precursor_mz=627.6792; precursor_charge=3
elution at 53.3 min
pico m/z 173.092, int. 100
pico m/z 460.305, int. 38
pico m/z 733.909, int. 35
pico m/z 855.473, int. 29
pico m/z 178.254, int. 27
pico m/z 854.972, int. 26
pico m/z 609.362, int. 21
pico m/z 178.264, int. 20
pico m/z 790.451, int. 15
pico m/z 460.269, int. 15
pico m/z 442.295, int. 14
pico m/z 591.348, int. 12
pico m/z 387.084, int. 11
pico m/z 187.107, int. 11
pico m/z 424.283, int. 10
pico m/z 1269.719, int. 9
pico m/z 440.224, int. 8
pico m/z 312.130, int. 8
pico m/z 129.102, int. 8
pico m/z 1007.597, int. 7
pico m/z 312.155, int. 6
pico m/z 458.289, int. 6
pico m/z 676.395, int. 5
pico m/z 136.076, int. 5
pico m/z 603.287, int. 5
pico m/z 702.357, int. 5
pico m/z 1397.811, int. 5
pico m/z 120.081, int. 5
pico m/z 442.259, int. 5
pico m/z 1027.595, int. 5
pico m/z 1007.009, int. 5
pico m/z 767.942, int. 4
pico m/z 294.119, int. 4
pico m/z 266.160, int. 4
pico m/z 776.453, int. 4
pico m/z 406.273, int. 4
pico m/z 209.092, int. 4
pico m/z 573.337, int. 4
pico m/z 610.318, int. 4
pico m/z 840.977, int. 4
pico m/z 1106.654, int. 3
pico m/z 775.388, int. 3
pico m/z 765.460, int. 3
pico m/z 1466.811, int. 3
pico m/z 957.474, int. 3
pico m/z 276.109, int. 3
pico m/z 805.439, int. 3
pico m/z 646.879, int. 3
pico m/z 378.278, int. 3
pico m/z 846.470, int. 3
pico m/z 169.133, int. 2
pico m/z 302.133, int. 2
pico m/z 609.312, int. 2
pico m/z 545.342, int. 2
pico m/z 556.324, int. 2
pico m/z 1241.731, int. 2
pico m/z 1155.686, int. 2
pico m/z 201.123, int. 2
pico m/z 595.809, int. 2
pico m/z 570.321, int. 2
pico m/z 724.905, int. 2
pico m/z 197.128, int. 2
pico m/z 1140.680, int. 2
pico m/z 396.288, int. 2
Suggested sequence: SSHKYVPRAILVDLEPG
Estimated confidence: very strong, 99%
Modifications: none
Chemical formula: C85H137N23O25
Precursor error: +0.1 ppm
Intensity explained: 47%
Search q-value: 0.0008
Taxon: Homo sapiens
Neutral mass: 1880.016 Da
Peak annotations:
pico m/z 173.092, int. 100 y2
pico m/z 460.305, int. 38 none
pico m/z 733.909, int. 35 b13^2+
pico m/z 855.473, int. 29 y8
pico m/z 178.254, int. 27 none
pico m/z 854.972, int. 26 b15^2+
pico m/z 609.362, int. 21 none
pico m/z 178.264, int. 20 none
pico m/z 790.451, int. 15 b14^2+
pico m/z 460.269, int. 15 none
pico m/z 442.295, int. 14 none
pico m/z 591.348, int. 12 none
pico m/z 387.084, int. 11 none
pico m/z 187.107, int. 11 none
pico m/z 424.283, int. 10 none
pico m/z 1269.719, int. 9 none
pico m/z 440.224, int. 8 b4
pico m/z 312.130, int. 8 b3
pico m/z 129.102, int. 8 none
pico m/z 1007.597, int. 7 none
pico m/z 312.155, int. 6 none
pico m/z 458.289, int. 6 none
pico m/z 676.395, int. 5 b12^2+
pico m/z 136.076, int. 5 Imm-Y
pico m/z 603.287, int. 5 b5
pico m/z 702.357, int. 5 b6
pico m/z 1397.811, int. 5 none
pico m/z 120.081, int. 5 none
pico m/z 442.259, int. 5 none
pico m/z 1027.595, int. 5 none
pico m/z 1007.009, int. 5 none
pico m/z 767.942, int. 4 none
pico m/z 294.119, int. 4 b3-H2O
pico m/z 266.160, int. 4 int HK
pico m/z 776.453, int. 4 y14-H2O^2+
pico m/z 406.273, int. 4 none
pico m/z 209.092, int. 4 none
pico m/z 573.337, int. 4 none
pico m/z 610.318, int. 4 none
pico m/z 840.977, int. 4 none
pico m/z 1106.654, int. 3 none
pico m/z 775.388, int. 3 none
pico m/z 765.460, int. 3 none
pico m/z 1466.811, int. 3 b13
pico m/z 957.474, int. 3 none
pico m/z 276.109, int. 3 none
pico m/z 805.439, int. 3 none
pico m/z 646.879, int. 3 none
pico m/z 378.278, int. 3 none
pico m/z 846.470, int. 3 none
pico m/z 169.133, int. 2 int VP-CO
pico m/z 302.133, int. 2 y3
pico m/z 609.312, int. 2 none
pico m/z 545.342, int. 2 none
pico m/z 556.324, int. 2 none
pico m/z 1241.731, int. 2 none
pico m/z 1155.686, int. 2 none
pico m/z 201.123, int. 2 none
pico m/z 595.809, int. 2 none
pico m/z 570.321, int. 2 b10^2+
pico m/z 724.905, int. 2 b13-H2O^2+
pico m/z 197.128, int. 2 int VP
pico m/z 1140.680, int. 2 none
pico m/z 396.288, int. 2 none

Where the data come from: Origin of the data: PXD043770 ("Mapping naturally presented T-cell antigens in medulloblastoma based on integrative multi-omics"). Source species: Homo sapiens. Sample conditions: material: brain tumor tissue; clinical group: medulloblastoma; extract: HLA class II immunoprecipitation (Tü39 and L243). Digestion enzyme: none used. Fragmentation by HCD; spectra measured on Orbitrap Fusion Lumos.